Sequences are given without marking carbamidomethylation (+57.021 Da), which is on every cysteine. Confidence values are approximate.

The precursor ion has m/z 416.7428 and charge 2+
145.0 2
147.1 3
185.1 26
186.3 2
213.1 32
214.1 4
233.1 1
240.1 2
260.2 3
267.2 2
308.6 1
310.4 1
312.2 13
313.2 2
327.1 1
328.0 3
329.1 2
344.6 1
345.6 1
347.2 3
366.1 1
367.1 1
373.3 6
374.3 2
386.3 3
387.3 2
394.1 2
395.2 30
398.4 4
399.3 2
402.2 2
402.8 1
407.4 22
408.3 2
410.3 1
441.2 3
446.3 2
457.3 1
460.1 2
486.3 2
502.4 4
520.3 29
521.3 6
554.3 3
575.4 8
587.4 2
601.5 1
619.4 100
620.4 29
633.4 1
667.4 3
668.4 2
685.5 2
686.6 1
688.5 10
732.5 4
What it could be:
1) (carb)-TLEVTVK	toss-up, 40%
Neutral mass: 831.471 Da
Peak identities: 147.1 is y1; 347.2 is y3; 446.3 is y4; 575.4 is y5; 688.5 is y6; 240.1 is b2-H2O; 407.4 is prec-H2O++

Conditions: The sample was prepared from Bacillus subtilis subsp. subtilis str. 168. Sample conditions: strain: 168 trp+; material: cells; extract: Lys-C digest; method: LTQ Orbitrap Elite, CID. Fragmentation: CID. The fragment scans are low resolution (about ±0.5 m/z).